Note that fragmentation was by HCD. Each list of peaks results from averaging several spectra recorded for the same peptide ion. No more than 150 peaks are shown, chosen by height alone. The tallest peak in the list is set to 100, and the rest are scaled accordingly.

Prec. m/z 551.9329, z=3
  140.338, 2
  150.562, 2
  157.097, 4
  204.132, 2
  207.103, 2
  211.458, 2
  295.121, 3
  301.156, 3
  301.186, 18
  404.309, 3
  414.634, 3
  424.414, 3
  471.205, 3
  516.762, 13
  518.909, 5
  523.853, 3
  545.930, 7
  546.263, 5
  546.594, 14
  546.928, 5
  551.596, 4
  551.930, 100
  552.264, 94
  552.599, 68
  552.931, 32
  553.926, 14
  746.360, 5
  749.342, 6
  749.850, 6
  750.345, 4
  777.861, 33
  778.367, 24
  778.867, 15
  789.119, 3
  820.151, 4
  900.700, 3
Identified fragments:
204.132 → y2
301.186 → y3
749.342 → y11^2+
777.861 → y12^2+
518.909 → y12^3+
157.097 → b2
545.930 → parent-H2O^3+
551.930 → parent^3+
546.263 → parent-H2O^3+ isotope
552.264 → parent^3+ isotope
552.599 → parent^3+ 2nd isotope
552.931 → parent^3+ 3rd isotope
749.850 → y11^2+ isotope
750.345 → y11^2+ 2nd isotope
778.367 → y12^2+ isotope
778.867 → y12^2+ 2nd isotope
Peptide: VGYM[Oxidation]HWYQQK[Oxidation]PGK
Reliability: low, 55%
Not ruled out: VGYMHW[Oxidation]YQQK[Oxidation]PGK [very low, 20%]; VGYMH[Oxidation]WYQQK[Oxidation]PGK [very low, 10%]